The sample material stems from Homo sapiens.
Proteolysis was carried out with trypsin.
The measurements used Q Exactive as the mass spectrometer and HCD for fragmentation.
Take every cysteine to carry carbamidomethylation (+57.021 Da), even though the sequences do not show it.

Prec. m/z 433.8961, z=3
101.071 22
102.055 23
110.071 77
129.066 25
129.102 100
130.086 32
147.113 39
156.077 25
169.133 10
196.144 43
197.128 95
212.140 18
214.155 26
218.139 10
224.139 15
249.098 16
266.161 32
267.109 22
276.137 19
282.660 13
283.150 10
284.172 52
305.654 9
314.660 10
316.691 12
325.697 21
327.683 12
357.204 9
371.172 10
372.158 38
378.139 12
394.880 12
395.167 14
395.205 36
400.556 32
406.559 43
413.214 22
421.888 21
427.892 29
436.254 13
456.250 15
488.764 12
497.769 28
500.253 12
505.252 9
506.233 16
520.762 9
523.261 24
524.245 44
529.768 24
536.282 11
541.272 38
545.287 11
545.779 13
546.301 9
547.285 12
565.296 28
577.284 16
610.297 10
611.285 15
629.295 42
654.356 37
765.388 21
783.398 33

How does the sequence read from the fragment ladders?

The neutral mass of the precursor (m/z 433.8961, 3+) is 1298.666 Da.

y series, read from the C-terminus, starting from water plus a proton (19.018):
y1 147.113: +128.095 = K
y2 284.172: +137.059 = H
y3 413.214: +129.042 = E
y4 541.272: +128.058 = Q
y5 654.356: +113.084 = L/I
y6 783.398: +129.042 = E
From the final y ion to the full peptide (MH+): 516.28 = residues left unassigned

That gives [gap 516.28]ELQEHK; these steps do not settle the rest. L is written for L/I.

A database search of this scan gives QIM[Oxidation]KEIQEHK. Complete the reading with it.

516.28: QIM[Oxidation]K, 516.273 by calculation
Calculated mass 1298.665 Da; observed 1298.666 Da.

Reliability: confident
Ion assignments: [(129.102, "y1-H2O"), (110.071, "immonium H"), (284.172, "y2"), (524.245, "y4-NH3"), (629.295, "b5-NH3"), (147.113, "y1"), (541.272, "y4"), (372.158, "b3-NH3"), (654.356, "y5"), (395.205, "y3-H2O"), (783.398, "y6"), (130.086, "y1-NH3"), (266.161, "y2-H2O"), (427.892, "p-H2O^3"), (497.769, "y8-CH4SO^2"), (214.155, "a2"), (523.261, "y4-H2O"), (529.768, "y8^2"), (102.055, "immonium E"), (267.109, "int. EH"), (101.071, "a1"), (413.214, "y3"), (765.388, "y6-H2O"), (276.137, "int. M[Oxidation]K"), (249.098, "int. EH-H2O"), (577.284, "b9^2"), (224.139, "b2-H2O"), (456.250, "y7^2"), (395.167, "int. QEH"), (327.683, "y5^2"), (500.253, "b4-NH3"), (371.172, "b3-H2O"), (314.660, "b5-H2O^2"), (520.762, "y8-H2O^2")]